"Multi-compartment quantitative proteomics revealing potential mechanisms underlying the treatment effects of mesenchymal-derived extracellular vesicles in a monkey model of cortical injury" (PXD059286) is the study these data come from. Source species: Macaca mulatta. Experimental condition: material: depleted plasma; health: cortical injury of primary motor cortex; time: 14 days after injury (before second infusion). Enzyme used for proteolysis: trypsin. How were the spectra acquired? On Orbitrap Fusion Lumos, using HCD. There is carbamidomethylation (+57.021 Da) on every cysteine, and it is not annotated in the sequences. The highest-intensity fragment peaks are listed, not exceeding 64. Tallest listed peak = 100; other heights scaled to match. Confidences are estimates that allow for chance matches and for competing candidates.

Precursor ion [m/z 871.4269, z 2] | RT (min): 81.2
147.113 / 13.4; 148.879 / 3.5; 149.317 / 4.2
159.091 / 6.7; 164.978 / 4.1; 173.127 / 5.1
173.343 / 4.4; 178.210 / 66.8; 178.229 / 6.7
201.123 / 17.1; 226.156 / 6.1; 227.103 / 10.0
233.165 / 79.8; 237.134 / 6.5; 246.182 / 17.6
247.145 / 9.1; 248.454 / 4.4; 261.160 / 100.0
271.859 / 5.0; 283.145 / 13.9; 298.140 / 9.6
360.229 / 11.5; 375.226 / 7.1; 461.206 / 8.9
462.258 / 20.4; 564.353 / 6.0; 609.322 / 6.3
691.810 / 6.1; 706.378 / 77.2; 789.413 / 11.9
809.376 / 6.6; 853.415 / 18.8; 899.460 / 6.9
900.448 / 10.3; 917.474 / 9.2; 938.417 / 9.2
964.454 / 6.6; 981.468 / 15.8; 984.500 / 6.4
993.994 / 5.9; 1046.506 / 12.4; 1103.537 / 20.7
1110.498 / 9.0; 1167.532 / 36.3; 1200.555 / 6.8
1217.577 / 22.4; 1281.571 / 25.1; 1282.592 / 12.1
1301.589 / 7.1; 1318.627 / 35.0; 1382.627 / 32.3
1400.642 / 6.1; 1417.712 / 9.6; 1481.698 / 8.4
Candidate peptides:
- LFVTNGEQM(ox)PFSEVK - confident, 99%
Elemental formula: C78H120N18O25S
Theoretical neutral mass: 1740.8393 Da
Precursor error: -0.0 ppm
Matched intensity: 71%
Bonds covered: 13 of 14
Peak annotations:
b2: 261.160
a2: 233.165
y6: 706.378
y10: 1167.532
y12-CH4SO: 1318.627
y12: 1382.627
y11: 1281.571
y11-CH4SO: 1217.577
y10-CH4SO: 1103.537
y4: 462.258
y7: 853.415
y2: 246.182
internal VT: 201.123
y8: 981.468
y1: 147.113
y7-CH4SO: 789.413
b3: 360.229
y8-CH4SO: 917.474
internal FV: 247.145
y9: 1110.498
internal PFSE: 461.206
y13: 1481.698
y3: 375.226
y8-NH3: 964.454
y5: 609.322
y12(2+): 691.810
internal VT-CO: 173.127